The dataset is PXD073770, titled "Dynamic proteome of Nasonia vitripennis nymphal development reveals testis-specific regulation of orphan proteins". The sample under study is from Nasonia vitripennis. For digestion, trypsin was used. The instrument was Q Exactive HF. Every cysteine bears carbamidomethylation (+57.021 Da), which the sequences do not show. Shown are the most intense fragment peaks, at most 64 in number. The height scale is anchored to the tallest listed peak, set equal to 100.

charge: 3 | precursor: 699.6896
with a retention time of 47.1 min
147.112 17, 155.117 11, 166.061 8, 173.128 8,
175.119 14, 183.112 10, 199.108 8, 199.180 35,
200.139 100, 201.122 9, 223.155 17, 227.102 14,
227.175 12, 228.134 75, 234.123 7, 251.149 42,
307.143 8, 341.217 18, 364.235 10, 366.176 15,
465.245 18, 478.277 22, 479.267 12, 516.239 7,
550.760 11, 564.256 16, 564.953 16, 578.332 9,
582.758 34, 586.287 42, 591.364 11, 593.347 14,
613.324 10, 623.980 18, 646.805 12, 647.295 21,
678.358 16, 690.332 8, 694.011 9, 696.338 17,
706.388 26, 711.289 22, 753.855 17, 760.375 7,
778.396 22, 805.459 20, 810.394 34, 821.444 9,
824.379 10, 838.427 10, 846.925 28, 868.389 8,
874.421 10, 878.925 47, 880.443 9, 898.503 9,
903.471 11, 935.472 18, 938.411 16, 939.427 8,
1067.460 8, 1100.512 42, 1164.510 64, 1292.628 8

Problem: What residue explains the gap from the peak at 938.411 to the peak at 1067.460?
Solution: The residue mass of glutamate (E) is 129.043, which matches the gap of 129.049.

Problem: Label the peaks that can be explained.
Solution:
a2 200.139
b2 228.134
y9 1164.510
y14^2 878.925
IH internal 251.149
y9-64 1100.512
y14^3 586.287
II-28 internal 199.180
y9^2 582.758
y13^2 810.394
y14-64^2 846.925
b6 706.388
y5 711.289
b4 478.277
y13-64^2 778.396
y5-64 647.295
b7 805.459
HLDV internal 465.245
y15^3 623.980
y15^2 935.472
b3 341.217
IH-28 internal 223.155
y12^2 753.855
y11^2 696.338
y7 938.411
y4 564.256
prec-64^3 678.358
HLD internal 366.176
PE internal 227.102
y1 175.119
y10^2 646.805
II internal 227.175
y15-64^2 903.471
b5 591.364
y9-64^2 550.760
y7-64 874.421
IIH internal 364.235
y6 824.379
b14-18^2 838.427
prec-17^3 694.011
PE-28 internal 199.108
y8 1067.460
y6-64 760.375

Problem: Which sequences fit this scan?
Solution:
1) NIIHLDVKPENIM[Oxidation]CQTR: very high, 99%